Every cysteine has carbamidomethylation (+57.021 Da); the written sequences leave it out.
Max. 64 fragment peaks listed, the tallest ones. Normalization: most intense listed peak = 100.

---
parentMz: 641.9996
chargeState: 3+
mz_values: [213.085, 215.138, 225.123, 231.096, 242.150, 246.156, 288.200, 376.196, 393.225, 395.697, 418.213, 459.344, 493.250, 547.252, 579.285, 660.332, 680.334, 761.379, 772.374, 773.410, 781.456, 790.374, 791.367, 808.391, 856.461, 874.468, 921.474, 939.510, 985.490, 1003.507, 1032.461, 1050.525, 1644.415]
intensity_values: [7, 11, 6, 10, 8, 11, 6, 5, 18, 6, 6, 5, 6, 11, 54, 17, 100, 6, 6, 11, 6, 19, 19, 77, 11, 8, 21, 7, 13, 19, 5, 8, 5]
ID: AAM(ox)KEILTEIQTGEFAR
Confidence: high
Elemental formula: C83H138N22O28S
Monoisotopic mass: 1922.9772 Da
Matched intensity: 92%
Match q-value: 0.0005
Precursor neutral mass: 1922.977 Da
Stretches of unproven order: A1-K4, G13-E14, A16-R17
Peak annotations:
m/z 213.085: int. TE-H2O
m/z 215.138: int. LT
m/z 231.096: int. TE
m/z 242.150: int. IQ
m/z 246.156: y2
m/z 376.196: y3-NH3
m/z 393.225: y3
m/z 395.697: y7-H2O++
m/z 418.213: b4
m/z 493.250: b9-H2O++
m/z 547.252: b5
m/z 579.285: y5
m/z 660.332: b6
m/z 680.334: y6
m/z 773.410: b7
m/z 790.374: y7-H2O
m/z 791.367: y7-NH3
m/z 808.391: y7
m/z 856.461: b8-H2O
m/z 874.468: b8
m/z 921.474: y8
m/z 939.510: b9-CH4SO
m/z 985.490: b9-H2O
m/z 1003.507: b9
m/z 1050.525: y9

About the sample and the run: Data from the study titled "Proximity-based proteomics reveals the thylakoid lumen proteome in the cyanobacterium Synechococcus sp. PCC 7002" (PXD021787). Species in the dataset: Synechococcus sp. and Picosynechococcus sp. PCC 7002. Experimental condition: strain: PCC 7002; material: cells; medium: A+ medium, 37 °C, continuous light; treatment: biotin-phenol 2.5 mM 30 min then H2O2 10 mM 1 min (APEX2 labelling); extract: streptavidin enrichment of biotinylated proteins, on-bead trypsin digest. Proteolysis was carried out with trypsin. Mass spectrometer used: Q Exactive HF-X. Peaks come from MaxQuant's processed lists, in which most multiply charged fragments are given as 1+.